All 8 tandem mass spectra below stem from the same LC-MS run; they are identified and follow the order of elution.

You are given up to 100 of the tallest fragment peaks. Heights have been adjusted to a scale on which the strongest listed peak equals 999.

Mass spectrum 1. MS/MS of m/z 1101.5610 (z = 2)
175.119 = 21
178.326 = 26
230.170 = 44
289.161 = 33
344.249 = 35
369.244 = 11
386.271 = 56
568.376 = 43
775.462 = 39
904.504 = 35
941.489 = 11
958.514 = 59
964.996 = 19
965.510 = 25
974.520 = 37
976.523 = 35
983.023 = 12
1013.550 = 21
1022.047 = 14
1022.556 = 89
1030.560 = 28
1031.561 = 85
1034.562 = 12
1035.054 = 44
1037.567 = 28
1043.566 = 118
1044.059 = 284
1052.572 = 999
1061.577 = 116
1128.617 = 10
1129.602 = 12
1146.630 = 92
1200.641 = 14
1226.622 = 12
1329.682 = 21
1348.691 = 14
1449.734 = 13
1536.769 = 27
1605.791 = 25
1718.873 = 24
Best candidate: [+229.1629]-RLS[+79.9663]STSDIEEK[+229.1629]ENR [high]
What each peak is: 1052.572 = precursor-H3PO4^2, 1146.630 = y7, 958.514 = b7-H3PO4, 386.271 = b1, 230.170 = cleaved tag, 568.376 = b3-H3PO4, 775.462 = y4, 904.504 = y5, 289.161 = y2, 1536.769 = y11, 965.510 = b13-H3PO4^2, 1605.791 = y12-H3PO4, 1718.873 = y13-H3PO4, 175.119 = y1, 1329.682 = b10-H3PO4, 1200.641 = b9-H3PO4, 1348.691 = y9, 1449.734 = y10, 1129.602 = y7-NH3, 1128.617 = y7-H2O

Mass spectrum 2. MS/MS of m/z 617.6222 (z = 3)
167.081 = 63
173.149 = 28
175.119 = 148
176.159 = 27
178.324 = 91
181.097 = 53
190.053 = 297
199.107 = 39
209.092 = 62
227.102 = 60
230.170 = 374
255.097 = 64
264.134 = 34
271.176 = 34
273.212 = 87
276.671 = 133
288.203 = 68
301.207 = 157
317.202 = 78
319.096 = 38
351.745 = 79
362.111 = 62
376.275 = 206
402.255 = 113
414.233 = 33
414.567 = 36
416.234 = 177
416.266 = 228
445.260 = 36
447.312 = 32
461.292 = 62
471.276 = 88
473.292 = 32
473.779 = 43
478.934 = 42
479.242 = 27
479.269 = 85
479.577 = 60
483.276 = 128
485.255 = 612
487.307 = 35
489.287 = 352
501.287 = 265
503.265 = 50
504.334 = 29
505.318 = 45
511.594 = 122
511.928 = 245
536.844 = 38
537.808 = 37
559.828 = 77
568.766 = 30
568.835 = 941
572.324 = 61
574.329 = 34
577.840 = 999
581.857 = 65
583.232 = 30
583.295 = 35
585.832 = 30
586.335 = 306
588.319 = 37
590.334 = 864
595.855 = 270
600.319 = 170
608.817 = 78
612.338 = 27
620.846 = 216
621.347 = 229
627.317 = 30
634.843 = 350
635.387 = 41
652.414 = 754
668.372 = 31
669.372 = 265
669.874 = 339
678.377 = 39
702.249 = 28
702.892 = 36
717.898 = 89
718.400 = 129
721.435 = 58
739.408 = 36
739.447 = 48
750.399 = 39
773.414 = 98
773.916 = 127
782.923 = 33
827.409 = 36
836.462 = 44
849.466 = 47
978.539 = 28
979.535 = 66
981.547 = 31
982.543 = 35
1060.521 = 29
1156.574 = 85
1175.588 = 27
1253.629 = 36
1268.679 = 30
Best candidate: [+42.0106]-M[+15.9949]EPPS[+79.9663]PQDEGLRK[+229.1629] [fairly high]
What each peak is: 230.170 = cleaved tag, 669.874 = y10-H3PO4^2 iso1, 586.335 = y8^2, 190.053 = b1, 669.372 = y10-H3PO4^2, 621.347 = y9-H3PO4^2 iso1, 416.266 = y5^2, 620.846 = y9-H3PO4^2, 376.275 = y1, 718.400 = y11-H3PO4^2 iso1, 511.594 = y11^3, 717.898 = y11-H3PO4^2, 351.745 = y4^2, 255.097 = b2-CH4SO, 473.779 = y6^2, 319.096 = b2, 537.808 = y7^2, 479.242 = y10^3

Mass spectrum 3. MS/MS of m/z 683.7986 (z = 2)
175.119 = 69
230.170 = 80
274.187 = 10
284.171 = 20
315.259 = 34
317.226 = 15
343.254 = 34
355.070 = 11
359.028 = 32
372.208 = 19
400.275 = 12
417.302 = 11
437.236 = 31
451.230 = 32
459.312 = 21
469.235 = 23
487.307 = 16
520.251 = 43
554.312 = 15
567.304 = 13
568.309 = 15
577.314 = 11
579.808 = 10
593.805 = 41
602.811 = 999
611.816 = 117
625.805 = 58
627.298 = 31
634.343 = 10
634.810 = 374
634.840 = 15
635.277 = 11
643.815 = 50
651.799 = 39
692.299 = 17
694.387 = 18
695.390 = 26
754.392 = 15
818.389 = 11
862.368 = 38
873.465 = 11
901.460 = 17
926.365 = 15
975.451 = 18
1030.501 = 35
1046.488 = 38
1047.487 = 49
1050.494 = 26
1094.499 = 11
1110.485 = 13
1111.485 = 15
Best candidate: [+229.1629]-LGSM[+15.9949]DS[+79.9663]FER [high]
What each peak is: 634.810 = precursor-H3PO4^2, 230.170 = cleaved tag, 175.119 = y1, 520.251 = y4-H3PO4, 651.799 = precursor-CH4SO^2, 343.254 = b1, 315.259 = a1, 451.230 = y3, 459.312 = a3, 487.307 = b3, 926.365 = y8-H3PO4, 400.275 = b2, 635.277 = y5-H3PO4, 1094.499 = b8-H3PO4, 818.389 = b6-H3PO4, 634.343 = b4

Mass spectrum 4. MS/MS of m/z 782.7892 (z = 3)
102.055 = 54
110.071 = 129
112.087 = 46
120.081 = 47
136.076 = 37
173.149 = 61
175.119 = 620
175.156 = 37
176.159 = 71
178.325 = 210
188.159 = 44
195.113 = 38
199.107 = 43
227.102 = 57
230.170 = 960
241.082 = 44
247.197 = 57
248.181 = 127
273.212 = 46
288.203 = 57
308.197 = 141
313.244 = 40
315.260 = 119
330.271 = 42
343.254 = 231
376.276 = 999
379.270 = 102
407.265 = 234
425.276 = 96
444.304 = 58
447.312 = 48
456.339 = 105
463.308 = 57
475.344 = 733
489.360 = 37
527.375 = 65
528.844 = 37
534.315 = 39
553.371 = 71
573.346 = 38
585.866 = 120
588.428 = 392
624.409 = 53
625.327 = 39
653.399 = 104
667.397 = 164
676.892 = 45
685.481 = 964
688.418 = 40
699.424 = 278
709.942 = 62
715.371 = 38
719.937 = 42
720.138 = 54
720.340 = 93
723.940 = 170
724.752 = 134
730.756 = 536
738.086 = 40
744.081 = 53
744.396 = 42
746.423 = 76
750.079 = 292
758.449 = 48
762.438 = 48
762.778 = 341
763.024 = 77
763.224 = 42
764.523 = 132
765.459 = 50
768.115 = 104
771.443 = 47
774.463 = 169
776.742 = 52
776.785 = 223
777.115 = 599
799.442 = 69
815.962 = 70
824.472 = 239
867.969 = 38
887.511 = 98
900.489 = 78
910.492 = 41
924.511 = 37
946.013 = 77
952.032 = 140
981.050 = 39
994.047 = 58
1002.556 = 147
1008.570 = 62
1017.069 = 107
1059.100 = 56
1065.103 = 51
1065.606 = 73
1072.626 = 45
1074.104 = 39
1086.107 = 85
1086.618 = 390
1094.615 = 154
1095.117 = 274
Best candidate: [+229.1629]-ILAGDK[+229.1629]NYITPEELRR [high]
What each peak is: 230.170 = cleaved tag, 175.119 = y1, 777.115 = precursor-NH3^3, 1086.618 = b15^2, 699.424 = b5, 824.472 = y11^2, 343.254 = b1, 776.785 = precursor-H2O^3, 723.940 = b9^2, 774.463 = b10^2, 667.397 = b8^2, 1002.556 = y15^2, 952.032 = b13^2, 585.866 = b7^2, 315.260 = a1, 456.339 = b2, 887.511 = b12^2, 900.489 = y7, 946.013 = y14^2, 815.962 = y11-NH3^2, 799.442 = y6, 527.375 = b3, 1008.570 = b14^2, 994.047 = y15-NH3^2, 444.304 = y3, 102.055 = immonium E, 765.459 = b10-H2O^2, 112.087 = immonium R-NH3, 910.492 = y13^2, 625.327 = internal PEELR, 573.346 = y4, 528.844 = b6^2, 136.076 = immonium Y

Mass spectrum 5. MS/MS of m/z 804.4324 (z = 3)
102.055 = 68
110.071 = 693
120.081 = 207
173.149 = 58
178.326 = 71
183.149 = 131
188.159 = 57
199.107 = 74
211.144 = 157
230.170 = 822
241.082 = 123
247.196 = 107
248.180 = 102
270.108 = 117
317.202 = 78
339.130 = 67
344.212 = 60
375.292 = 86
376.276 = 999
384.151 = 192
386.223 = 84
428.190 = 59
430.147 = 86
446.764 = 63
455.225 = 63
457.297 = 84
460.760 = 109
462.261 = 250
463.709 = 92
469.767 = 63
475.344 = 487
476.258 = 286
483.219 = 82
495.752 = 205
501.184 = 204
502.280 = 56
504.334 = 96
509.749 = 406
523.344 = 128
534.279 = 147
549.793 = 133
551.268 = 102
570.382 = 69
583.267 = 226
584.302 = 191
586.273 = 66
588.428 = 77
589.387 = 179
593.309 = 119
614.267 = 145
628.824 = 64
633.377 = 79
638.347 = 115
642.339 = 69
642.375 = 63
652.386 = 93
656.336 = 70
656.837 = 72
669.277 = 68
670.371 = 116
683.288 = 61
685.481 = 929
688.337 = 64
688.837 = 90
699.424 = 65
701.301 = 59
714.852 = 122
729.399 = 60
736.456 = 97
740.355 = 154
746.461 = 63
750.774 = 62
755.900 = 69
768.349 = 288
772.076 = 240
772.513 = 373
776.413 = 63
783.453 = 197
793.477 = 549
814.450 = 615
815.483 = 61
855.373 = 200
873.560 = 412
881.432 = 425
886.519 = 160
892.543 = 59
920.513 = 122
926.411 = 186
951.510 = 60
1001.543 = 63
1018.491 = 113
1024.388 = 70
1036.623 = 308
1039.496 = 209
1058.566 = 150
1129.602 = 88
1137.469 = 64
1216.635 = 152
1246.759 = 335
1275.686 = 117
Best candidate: [+229.1629]-SS[+79.9663]QGVLHM[+15.9949]PLYTSPIVK[+229.1629] [fairly high]
What each peak is: 376.276 = y1, 685.481 = y4, 230.170 = cleaved tag, 110.071 = immonium H, 475.344 = y2, 881.432 = b6, 873.560 = y6, 509.749 = b7^2, 772.513 = y5, 1246.759 = y9, 1036.623 = y7, 768.349 = b5, 583.267 = b8^2, 783.453 = b6-H3PO4, 211.144 = internal PL, 740.355 = a5, 534.279 = b8-H3PO4^2, 183.149 = internal PL-CO, 920.513 = b7-H3PO4, 670.371 = b5-H3PO4, 1018.491 = b7, 460.760 = b7-H3PO4^2, 688.837 = b10^2 iso1, 386.223 = b2-H3PO4, 317.202 = b1, 588.428 = y3, 669.277 = b4, 688.337 = b10^2

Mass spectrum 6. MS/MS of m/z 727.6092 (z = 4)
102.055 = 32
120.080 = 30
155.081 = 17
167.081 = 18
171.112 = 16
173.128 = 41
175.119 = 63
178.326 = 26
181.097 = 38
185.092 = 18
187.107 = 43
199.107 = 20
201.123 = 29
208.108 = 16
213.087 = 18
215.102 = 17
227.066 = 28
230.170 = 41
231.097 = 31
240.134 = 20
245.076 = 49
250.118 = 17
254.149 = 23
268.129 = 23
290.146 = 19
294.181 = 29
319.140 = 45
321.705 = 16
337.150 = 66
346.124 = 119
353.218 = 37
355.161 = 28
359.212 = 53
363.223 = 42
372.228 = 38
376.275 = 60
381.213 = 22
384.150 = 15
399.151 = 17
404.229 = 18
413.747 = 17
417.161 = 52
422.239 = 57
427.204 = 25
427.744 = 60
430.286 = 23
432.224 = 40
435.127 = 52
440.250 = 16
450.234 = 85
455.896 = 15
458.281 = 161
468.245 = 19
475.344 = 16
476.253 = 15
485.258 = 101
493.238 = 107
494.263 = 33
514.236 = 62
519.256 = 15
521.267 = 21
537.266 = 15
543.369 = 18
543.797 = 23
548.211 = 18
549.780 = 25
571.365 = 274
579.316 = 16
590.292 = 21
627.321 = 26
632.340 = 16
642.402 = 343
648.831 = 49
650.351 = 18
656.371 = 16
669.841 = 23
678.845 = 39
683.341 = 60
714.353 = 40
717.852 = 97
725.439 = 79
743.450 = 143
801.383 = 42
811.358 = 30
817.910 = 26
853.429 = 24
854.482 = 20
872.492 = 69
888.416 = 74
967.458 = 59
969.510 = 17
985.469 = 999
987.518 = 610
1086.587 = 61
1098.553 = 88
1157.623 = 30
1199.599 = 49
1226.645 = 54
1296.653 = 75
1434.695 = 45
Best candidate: [+229.1629]-EVIATEDVASLSS[+79.9663]PTLPSSSLSHDR [fairly high]
What each peak is: 985.469 = y9, 987.518 = b7, 642.402 = b4, 571.365 = b3, 458.281 = b2, 743.450 = b5, 346.124 = internal TED, 493.238 = y9^2, 1098.553 = y10, 725.439 = b5-H2O, 1296.653 = y12, 888.416 = y8, 872.492 = b6, 175.119 = y1, 514.236 = y4, 1086.587 = b8, 683.341 = y13-H3PO4^2, 967.458 = y9-H2O, 1226.645 = b10-H2O, 359.212 = b1, 417.161 = internal ATED, 648.831 = y12^2, 245.076 = internal ED, 1199.599 = y11, 187.107 = internal DV-CO, 801.383 = y7, 230.170 = cleaved tag, 173.128 = internal SL-CO, 714.353 = y6, 181.097 = internal PT-H2O, 102.055 = immonium E, 231.097 = internal TE, 1157.623 = b9, 201.123 = internal SL, 227.066 = internal ED-H2O, 627.321 = y5, 427.204 = y3, 549.780 = y10^2, 430.286 = a2, 199.107 = internal PT, 854.482 = b6-H2O, 290.146 = y2, 213.087 = internal TE-H2O, 543.369 = a3, 167.081 = internal PS-H2O, 185.092 = internal PS, 215.102 = internal DV, 969.510 = b7-H2O, 171.112 = internal VA

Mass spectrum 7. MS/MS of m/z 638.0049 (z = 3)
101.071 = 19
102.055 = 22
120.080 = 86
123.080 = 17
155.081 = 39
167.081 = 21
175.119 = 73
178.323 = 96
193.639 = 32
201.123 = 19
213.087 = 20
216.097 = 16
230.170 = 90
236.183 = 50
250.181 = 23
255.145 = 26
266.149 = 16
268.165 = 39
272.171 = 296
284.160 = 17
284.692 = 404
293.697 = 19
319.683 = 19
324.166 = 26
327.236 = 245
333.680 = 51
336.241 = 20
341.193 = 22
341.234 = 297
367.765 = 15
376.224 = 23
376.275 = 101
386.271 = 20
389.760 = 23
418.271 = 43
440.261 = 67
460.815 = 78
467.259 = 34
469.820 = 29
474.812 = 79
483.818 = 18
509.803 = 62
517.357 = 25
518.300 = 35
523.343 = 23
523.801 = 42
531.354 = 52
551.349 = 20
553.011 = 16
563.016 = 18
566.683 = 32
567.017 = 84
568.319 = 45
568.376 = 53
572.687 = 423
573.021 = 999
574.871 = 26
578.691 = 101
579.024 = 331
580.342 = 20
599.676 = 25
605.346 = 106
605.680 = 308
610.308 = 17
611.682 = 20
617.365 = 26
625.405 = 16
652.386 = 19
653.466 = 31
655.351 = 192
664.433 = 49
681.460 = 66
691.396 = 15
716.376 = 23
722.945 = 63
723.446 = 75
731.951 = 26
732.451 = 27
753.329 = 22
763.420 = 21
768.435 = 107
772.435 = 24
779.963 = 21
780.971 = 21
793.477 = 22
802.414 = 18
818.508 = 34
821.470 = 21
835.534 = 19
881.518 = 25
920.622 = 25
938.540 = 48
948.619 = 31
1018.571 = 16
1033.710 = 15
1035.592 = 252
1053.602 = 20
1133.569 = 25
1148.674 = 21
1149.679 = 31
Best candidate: [+229.1629]-RLS[+79.9663]LPGLLSQVS[+79.9663]PR [high]
What each peak is: 284.692 = b3-H3PO4^2, 341.234 = b4-H3PO4^2, 272.171 = y2, 1035.592 = y10-H3PO4, 655.351 = y6-H3PO4, 768.435 = y7-H3PO4, 605.346 = precursor-H3PO4^3, 230.170 = cleaved tag, 474.812 = b7-H3PO4^2, 175.119 = y1, 440.261 = y4-H3PO4, 681.460 = b4-H3PO4, 568.376 = b3-H3PO4, 531.354 = b8-H3PO4^2, 333.680 = b3^2, 938.540 = y9-H3PO4, 568.319 = y5-H3PO4, 418.271 = b6-H3PO4^2, 523.801 = b7^2, 268.165 = internal LPG, 518.300 = y10-H3PO4^2, 467.259 = b6^2, 193.639 = b1^2, 948.619 = b7-H3PO4, 255.145 = y2-NH3, 574.871 = b9-H3PO4^2, 881.518 = y8-H3PO4, 1133.569 = y10, 250.181 = b2^2, 389.760 = b5-H3PO4^2, 753.329 = y6, 341.193 = y3-H3PO4, 1148.674 = y11-H3PO4, 386.271 = b1, 580.342 = b8^2, 835.534 = b6-H3PO4, 101.071 = immonium Q

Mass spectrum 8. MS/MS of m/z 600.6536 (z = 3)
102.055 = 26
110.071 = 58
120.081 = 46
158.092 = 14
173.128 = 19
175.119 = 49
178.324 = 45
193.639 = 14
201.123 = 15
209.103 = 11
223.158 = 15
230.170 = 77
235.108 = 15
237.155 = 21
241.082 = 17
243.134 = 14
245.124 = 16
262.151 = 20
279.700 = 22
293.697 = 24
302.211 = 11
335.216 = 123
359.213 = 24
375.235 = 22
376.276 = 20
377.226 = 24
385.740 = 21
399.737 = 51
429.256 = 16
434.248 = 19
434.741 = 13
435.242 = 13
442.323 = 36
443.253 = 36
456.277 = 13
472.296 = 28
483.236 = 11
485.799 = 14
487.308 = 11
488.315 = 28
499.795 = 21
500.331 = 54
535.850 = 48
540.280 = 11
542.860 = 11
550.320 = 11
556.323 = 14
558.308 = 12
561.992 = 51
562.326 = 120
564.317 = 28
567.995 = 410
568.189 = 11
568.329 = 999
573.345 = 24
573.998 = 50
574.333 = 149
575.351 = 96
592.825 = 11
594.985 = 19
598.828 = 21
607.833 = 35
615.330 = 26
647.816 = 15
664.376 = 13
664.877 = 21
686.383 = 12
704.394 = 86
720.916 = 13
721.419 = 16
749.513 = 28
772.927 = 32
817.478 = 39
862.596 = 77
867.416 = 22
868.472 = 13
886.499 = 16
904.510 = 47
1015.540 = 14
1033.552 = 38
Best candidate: [+229.1629]-RSLT[+79.9663]ESLESILSR [high]
What each peak is: 567.995 = precursor-H3PO4^3, 335.216 = b4-H3PO4^2, 575.351 = y5, 704.394 = y6, 230.170 = cleaved tag, 399.737 = b5-H3PO4^2, 175.119 = y1, 904.510 = y8, 817.478 = y7, 1033.552 = y9, 443.253 = b6-H3PO4^2, 607.833 = b9-H3PO4^2, 488.315 = y4, 564.317 = b8-H3PO4^2, 102.055 = immonium E, 293.697 = b3^2, 375.235 = y3, 499.795 = b7-H3PO4^2, 664.877 = b10-H3PO4^2 iso1, 237.155 = b2^2, 262.151 = y2, 886.499 = y8-H2O, 245.124 = y2-NH3, 721.419 = b11-H3PO4^2 iso1, 647.816 = b9-H2O^2, 158.092 = y1-NH3, 193.639 = b1^2, 1015.540 = y9-H2O, 664.376 = b10-H3PO4^2, 456.277 = b2-NH3, 720.916 = b11-H3PO4^2, 686.383 = y6-H2O, 483.236 = b6-H2O^2

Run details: The sample is from Mus musculus. The study asks how the natural compound Corylin delays aging in mice, using proteome, phosphoproteome and lysine acetylome profiling of quadriceps, kidney and liver from male and female mice. Young, aged, and aged Corylin-treated mice are compared, with samples multiplexed by TMT 10-plex labeling alongside a pooled reference channel. These runs are the phosphoproteome part. The sample: strain: C57BL/6J; material: quadriceps muscle; extract: TiO2 phosphopeptide enrichment (acetyl-lysine flow-through); sex: female; mixed groups: young, aged, aged + Corylin, pooled reference. enzyme=trypsin. Acquisition instrument: Orbitrap Fusion Lumos.